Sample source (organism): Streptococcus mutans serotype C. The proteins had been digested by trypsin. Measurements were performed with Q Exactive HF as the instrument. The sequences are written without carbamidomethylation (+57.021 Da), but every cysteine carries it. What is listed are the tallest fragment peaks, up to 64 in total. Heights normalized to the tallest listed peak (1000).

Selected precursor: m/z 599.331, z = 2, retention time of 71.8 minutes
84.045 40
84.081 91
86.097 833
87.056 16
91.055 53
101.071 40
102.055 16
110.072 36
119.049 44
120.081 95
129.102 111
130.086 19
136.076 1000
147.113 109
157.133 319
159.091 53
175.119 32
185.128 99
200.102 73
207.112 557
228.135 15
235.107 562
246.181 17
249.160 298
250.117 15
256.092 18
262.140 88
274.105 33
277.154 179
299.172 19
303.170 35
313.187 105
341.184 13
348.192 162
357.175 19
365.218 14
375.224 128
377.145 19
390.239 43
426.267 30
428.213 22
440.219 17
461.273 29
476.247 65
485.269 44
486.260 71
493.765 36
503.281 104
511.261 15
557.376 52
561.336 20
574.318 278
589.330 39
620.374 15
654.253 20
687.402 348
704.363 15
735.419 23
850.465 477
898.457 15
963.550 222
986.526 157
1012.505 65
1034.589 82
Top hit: YAIYLAQLDK
ID confidence: confident, 99%
Other candidates: none close
Modifications: none
Share of listed intensity explained: 87%
Cleavages seen: 9 of 9
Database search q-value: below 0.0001
Observed mass: 1196.647 Da
Peaks accounted for:
84.045 40 Q-NH3 immonium
84.081 91 K-NH3 immonium
86.097 833 L/I immonium
87.056 16 ?
91.055 53 ?
101.071 40 Q immonium
102.055 16 ?
110.072 36 ?
119.049 44 ?
120.081 95 ?
129.102 111 y1-H2O
130.086 19 y1-NH3
136.076 1000 Y immonium
147.113 109 y1
157.133 319 int. AI-CO
159.091 53 ?
175.119 32 ?
185.128 99 int. AI
200.102 73 int. AQ
207.112 557 a2
228.135 15 ?
235.107 562 b2
246.181 17 ?
249.160 298 int. IY-CO
250.117 15 ?
256.092 18 ?
262.140 88 y2
274.105 33 ?
277.154 179 int. IY
299.172 19 ?
303.170 35 ?
313.187 105 int. LAQ
341.184 13 ?
348.192 162 b3
357.175 19 int. QLD
365.218 14 ?
375.224 128 y3
377.145 19 ?
390.239 43 int. IYL
426.267 30 int. LAQL
428.213 22 int. AQLD
440.219 17 ?
461.273 29 int. AIYL
476.247 65 int. YLAQ
485.269 44 y4-H2O
486.260 71 y4-NH3
493.765 36 ?
503.281 104 y4
511.261 15 ?
557.376 52 ?
561.336 20 ?
574.318 278 y5
589.330 39 ?
620.374 15 ?
654.253 20 ?
687.402 348 y6
704.363 15 ?
735.419 23 ?
850.465 477 y7
898.457 15 ?
963.550 222 y8
986.526 157 ?
1012.505 65 ?
1034.589 82 y9